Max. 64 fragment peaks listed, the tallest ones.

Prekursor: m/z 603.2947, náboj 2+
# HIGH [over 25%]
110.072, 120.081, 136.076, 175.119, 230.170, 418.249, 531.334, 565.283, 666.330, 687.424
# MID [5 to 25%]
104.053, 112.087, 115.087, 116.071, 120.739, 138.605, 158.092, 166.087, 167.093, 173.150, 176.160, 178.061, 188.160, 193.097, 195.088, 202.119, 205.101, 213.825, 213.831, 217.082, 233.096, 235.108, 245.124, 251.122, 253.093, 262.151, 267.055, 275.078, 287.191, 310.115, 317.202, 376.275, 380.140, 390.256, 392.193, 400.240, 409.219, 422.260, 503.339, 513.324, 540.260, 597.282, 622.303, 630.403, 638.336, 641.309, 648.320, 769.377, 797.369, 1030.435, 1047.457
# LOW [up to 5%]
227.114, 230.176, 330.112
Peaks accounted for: 104.05 (immonium M), 112.09 (immonium R-NH3), 120.08 (immonium F), 136.08 (immonium Y), 158.09 (y(1)-NH3), 175.12 (y(1)), 230.17 (whole tag), 245.12 (y(2)-NH3), 262.15 (y(2)), 287.19 (b(1)), 392.19 (y(3)-NH3), 409.22 (y(3)), 422.26 (a(2)), 540.26 (y(4)), 565.28 (b(3)), 638.34 (a(4)), 641.31 (y(5)), 648.32 (b(4)-H2O), 666.33 (b(4)), 769.38 (a(5)), 797.37 (b(5))
Proposed peptide: [TMT6plex]-GYDTMFSR
Probability correct: 99%
Mods: a TMT 6/10/11-plex tag on the N-terminus
Formula: C50[13C]4H81N12[15N]O16S
Theoretical neutral mass: 1204.5749 Da
Error: -0.1 ppm
Share of listed intensity explained: 46%
Cleavages seen: 6 of 7
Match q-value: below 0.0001
From protein: RNA-binding protein lark (lark, Q94901)
Residues: 291-298
Species: Drosophila melanogaster
Stretches of unproven order: Y2-D3

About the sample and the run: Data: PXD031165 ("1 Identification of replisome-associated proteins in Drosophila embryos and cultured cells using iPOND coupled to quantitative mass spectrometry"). The sample was prepared from Drosophila melanogaster. Sample details: material: whole embryos; time: 3-5 h after egg laying (post-MZT); extract: iPOND streptavidin pull-down of EdU-labelled nascent chromatin; multiplexed conditions: EdU pulse and thymidine chase replicates. The digesting enzyme was trypsin. Fragmentation by HCD.